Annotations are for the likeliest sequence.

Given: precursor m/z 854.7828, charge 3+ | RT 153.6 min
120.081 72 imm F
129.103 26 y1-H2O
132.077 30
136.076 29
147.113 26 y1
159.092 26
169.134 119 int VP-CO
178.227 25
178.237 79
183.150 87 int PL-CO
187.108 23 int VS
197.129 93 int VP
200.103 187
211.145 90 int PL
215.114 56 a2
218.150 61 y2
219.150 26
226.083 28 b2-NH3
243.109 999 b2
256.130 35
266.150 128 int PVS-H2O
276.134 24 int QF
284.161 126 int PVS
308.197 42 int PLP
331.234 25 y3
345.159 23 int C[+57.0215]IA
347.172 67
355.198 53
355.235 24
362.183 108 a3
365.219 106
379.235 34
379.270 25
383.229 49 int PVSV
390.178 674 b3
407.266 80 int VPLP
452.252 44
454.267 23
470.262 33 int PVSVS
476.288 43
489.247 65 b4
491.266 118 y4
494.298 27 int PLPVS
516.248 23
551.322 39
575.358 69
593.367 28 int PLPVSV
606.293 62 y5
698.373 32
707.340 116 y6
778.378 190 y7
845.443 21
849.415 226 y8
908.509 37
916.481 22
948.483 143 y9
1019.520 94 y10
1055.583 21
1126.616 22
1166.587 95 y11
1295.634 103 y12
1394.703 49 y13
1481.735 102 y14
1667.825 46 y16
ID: [+43.0058]-AQFVPLPVSVSVEFAVAATDC[+57.0215]IAK
P(correct): 0.85
Modified residues: carbamylation on the N-terminus and carbamidomethylation on C21 | Formula: C116H184N28O35S | Theoretical neutral mass: 2561.3200 Da | Share of listed intensity explained: 80% | Bonds covered: 18 of 23 | Source protein: Alpha-2-HS-glycoprotein (AHSG, P12763) | Taxon: Bos taurus | Neutral mass: 2561.327 Da | Order not fixed by the main ion series: A1-Q2, P5-V8, S9-V10

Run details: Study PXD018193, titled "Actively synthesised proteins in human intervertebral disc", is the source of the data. Source species: Homo sapiens. Sample details: material: nucleus pulposus; treatment: ex vivo explant culture with heavy arginine and lysine in hypoxia (1% oxygen); time: 7 days; medium: arginine- and lysine-free alpha-MEM with 10% dialysed FBS, Arg6 and Lys4. The enzyme used for digestion was trypsin. Which instrument and fragmentation? Orbitrap Fusion Lumos and HCD.